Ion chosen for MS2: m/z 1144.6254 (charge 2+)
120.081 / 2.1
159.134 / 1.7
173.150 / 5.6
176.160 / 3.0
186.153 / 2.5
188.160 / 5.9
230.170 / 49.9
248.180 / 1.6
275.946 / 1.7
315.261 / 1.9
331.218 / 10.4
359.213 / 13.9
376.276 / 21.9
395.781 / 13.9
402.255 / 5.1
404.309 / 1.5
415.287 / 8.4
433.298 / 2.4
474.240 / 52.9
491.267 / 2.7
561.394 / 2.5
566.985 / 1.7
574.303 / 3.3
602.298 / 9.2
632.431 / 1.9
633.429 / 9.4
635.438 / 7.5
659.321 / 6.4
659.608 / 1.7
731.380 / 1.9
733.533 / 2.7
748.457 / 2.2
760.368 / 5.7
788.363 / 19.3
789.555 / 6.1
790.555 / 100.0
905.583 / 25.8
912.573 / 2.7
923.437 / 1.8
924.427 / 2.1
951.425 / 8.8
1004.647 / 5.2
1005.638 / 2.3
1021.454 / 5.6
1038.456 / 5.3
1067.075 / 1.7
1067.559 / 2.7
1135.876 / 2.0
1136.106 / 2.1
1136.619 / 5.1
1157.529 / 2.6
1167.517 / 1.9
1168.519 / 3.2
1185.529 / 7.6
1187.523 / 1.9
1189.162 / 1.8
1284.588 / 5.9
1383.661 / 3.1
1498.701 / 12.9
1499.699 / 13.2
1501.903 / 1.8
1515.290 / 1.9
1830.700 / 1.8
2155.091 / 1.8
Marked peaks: 376.276 (y1 +K[+229.1629]), 733.533 (y2 +K[+229.1629]), 790.555 (y3 +G), 905.583 (y4 +D), 1004.647 (y5 +V), 359.213 (b1 +[+229.1629]-E), 474.240 (b2 +D), 602.298 (b3 +Q), 659.321 (b4 +G), 788.363 (b5 +E), 951.425 (b6 +Y), 1038.456 (b7 +S), 1185.529 (b8 +F), 1284.588 (b9 +V), 1383.661 (b10 +V), 1498.701 (b11 +D), 1167.517 (b8-H2O), 331.218 (a1), 574.303 (a3), 760.368 (a5), 923.437 (a6), 1157.529 (a8), 1136.106 (prec-NH3++), 415.287 (int(GK[+229.1629])), 120.081 (imm F), 230.170 (tag ion), 1499.699 (b11 M+1)
Possible peptides:
* [+229.1629]-EDQGEYSFVVDGK[+229.1629]K[+229.1629], probability 99%
PTMs: a TMT 6/10/11-plex tag on the N-terminus, a TMT 6/10/11-plex tag on K13 and a TMT 6/10/11-plex tag on K14 | Formula: C94[13C]12H165N20[15N]3O32 | Theoretical neutral mass: 2287.2305 Da | Precursor mass error: +2.5 ppm | Explained intensity: 77% | Bond coverage: 13 of 13 | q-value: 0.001 | Precursor neutral mass: 2287.236 Da | Stretches of unproven order: none

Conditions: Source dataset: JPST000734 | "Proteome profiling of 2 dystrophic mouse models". Material from Mus musculus was analysed. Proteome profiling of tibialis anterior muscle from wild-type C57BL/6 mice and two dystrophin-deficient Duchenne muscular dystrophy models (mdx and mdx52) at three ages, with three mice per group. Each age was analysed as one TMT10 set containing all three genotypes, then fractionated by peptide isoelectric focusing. Sample conditions: strain: C57BL/6 background; material: tibialis anterior muscle; health: mixed: healthy and Duchenne muscular dystrophy models; multiplexed genotypes: wild type, mdx, mdx52 (3 mice each); fraction: IEF fraction 26. The protease used was trypsin. The instrument in this experiment was Q Exactive; ions were fragmented by HCD.